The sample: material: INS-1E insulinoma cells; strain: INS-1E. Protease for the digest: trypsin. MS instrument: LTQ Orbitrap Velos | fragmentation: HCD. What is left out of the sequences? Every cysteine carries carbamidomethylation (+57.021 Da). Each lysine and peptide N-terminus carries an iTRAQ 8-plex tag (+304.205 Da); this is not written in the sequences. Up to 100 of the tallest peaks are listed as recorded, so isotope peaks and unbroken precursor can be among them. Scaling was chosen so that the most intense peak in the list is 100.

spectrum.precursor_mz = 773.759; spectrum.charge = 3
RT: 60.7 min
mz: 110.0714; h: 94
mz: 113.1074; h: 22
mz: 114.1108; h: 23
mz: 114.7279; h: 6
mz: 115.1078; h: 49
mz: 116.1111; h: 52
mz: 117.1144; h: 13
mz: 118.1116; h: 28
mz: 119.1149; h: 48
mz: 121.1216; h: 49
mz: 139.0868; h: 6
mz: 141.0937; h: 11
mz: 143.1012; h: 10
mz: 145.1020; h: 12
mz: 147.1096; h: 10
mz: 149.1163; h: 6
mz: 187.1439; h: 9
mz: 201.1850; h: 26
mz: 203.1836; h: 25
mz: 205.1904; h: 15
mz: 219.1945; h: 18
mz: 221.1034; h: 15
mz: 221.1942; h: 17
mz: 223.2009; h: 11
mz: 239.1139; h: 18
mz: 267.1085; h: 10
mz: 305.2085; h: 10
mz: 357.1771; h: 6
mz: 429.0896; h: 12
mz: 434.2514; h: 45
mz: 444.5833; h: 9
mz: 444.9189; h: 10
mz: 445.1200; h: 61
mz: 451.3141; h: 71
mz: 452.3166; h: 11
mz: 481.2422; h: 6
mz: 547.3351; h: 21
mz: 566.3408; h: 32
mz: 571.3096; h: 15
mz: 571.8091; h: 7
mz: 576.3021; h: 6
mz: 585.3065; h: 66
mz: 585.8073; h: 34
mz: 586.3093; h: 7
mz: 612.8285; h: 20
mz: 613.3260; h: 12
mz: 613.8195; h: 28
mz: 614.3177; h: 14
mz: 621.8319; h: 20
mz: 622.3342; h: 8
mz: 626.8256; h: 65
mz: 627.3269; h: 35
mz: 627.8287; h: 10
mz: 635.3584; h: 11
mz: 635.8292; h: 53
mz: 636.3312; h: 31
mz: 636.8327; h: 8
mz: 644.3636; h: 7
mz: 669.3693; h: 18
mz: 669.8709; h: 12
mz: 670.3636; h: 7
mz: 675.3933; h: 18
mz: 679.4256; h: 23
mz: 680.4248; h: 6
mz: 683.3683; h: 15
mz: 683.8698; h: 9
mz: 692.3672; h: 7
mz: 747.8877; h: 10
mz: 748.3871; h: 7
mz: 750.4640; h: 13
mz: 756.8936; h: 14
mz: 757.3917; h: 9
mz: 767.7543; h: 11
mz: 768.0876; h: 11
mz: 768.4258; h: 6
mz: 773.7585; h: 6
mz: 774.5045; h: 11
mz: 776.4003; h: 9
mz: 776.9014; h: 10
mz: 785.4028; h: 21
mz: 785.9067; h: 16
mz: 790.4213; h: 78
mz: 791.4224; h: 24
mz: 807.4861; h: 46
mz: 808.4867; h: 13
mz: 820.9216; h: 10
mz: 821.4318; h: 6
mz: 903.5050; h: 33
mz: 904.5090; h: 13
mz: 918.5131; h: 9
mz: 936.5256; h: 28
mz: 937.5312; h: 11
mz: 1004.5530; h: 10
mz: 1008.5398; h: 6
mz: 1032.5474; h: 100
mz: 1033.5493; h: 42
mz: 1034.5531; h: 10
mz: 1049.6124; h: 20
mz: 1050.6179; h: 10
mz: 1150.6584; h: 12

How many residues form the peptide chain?
Peptide length = 15 residues.

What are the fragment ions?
{"451.3141": "y(1)+", "566.3408": "y(2)+", "679.4256": "y(3)+", "750.4640": "y(4)+", "807.4861": "y(5)+", "936.5256": "y(6)+", "1049.6124": "y(7)+", "1150.6584": "y(8)+", "644.3636": "y(9)++", "434.2514": "b(1)+", "547.3351": "b(2)+", "675.3933": "b(3)+", "790.4213": "b(4)+", "903.5050": "b(5)+", "1032.5474": "b(6)+", "585.3065": "b(7)++", "635.8292": "b(8)++", "692.3672": "b(9)++", "756.8936": "b(10)++", "785.4028": "b(11)++", "820.9216": "b(12)++", "918.5131": "y(6)-H2O+", "635.3584": "y(9)-H2O++", "576.3021": "b(7)-H2O++", "626.8256": "b(8)-H2O++", "683.3683": "b(9)-H2O++", "747.8877": "b(10)-H2O++", "776.4003": "b(11)-H2O++", "1004.5530": "a(6)+", "767.7543": "p-H2O+++", "773.7585": "p+++", "221.1034": "internal-HT-H2O", "239.1139": "internal-HT", "267.1085": "internal-EH", "357.1771": "internal-LQD", "481.2422": "internal-LEHT", "110.0714": "H immonium", "305.2085": "intact tag", "113.1074": "reporter", "114.1108": "reporter", "115.1078": "reporter", "116.1111": "reporter", "117.1144": "reporter", "118.1116": "reporter", "119.1149": "reporter", "121.1216": "reporter", "452.3166": "y(1)+ M+1", "585.8073": "b(7)++ M+1", "586.3093": "b(7)++ M+2", "627.3269": "b(8)-H2O++ M+1", "627.8287": "b(8)-H2O++ M+2", "636.3312": "b(8)++ M+1", "636.8327": "b(8)++ M+2", "680.4248": "y(3)+ M+1", "683.8698": "b(9)-H2O++ M+1", "748.3871": "b(10)-H2O++ M+1", "757.3917": "b(10)++ M+1", "768.0876": "p-H2O+++ M+1", "768.4258": "p-H2O+++ M+2", "776.9014": "b(11)-H2O++ M+1", "785.9067": "b(11)++ M+1", "791.4224": "b(4)+ M+1", "808.4867": "y(5)+ M+1", "821.4318": "b(12)++ M+1", "904.5090": "b(5)+ M+1", "937.5312": "y(6)+ M+1", "1033.5493": "b(6)+ M+1", "1034.5531": "b(6)+ M+2", "1050.6179": "y(7)+ M+1"}

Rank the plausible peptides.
{"ELQDLEHTLEGALDK": 0.99}